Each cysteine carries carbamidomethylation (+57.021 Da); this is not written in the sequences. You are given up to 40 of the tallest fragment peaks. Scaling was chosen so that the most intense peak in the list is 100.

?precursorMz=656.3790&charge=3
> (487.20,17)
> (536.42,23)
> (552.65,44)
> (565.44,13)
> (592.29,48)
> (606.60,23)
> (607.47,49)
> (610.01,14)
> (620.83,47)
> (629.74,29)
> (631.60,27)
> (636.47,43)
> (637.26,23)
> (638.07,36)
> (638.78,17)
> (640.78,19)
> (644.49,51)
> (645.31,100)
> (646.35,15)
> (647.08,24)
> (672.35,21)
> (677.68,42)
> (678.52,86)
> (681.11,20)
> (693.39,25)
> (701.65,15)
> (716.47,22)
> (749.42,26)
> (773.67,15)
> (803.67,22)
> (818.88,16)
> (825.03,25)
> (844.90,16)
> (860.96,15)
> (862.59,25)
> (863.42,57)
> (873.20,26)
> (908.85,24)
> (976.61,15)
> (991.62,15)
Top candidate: SVK[Label:2H(4)]FVQGLLQNAAANAEAK[Label:2H(4)]
Est. probability: 99%
Also possible: none found
Chemical formula: C86H135[2H]8N25O27
Calculated monoisotopic mass: 1966.1087 Da
Precursor error: +3.3 ppm
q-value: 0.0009
Order not shown by the fragments: S1-K3, F4-V5, G7-L9, Q10-N11, A16-K19
Peak annotations: [(536.42, "y5"), (607.47, "y6"), (678.52, "y7"), (749.42, "y8"), (991.62, "y10"), (638.07, "y13²⁺"), (825.03, "y16²⁺"), (565.44, "b5"), (693.39, "b6"), (976.61, "b9"), (645.31, "b12²⁺"), (681.11, "b13²⁺"), (716.47, "b14²⁺"), (773.67, "b15²⁺"), (636.47, "b12-H2O²⁺"), (552.65, "y11²⁺ or b10²⁺"), (863.42, "y9 or b8")]

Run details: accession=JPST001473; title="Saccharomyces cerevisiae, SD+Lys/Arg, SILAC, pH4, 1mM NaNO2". Sampled organism(s): Saccharomyces cerevisiae. Peptides were generated by digestion with trypsin. Mass spectrometer: LTQ Orbitrap. Fragmentation method: CID. Fragment m/z values are accurate only to about 0.5.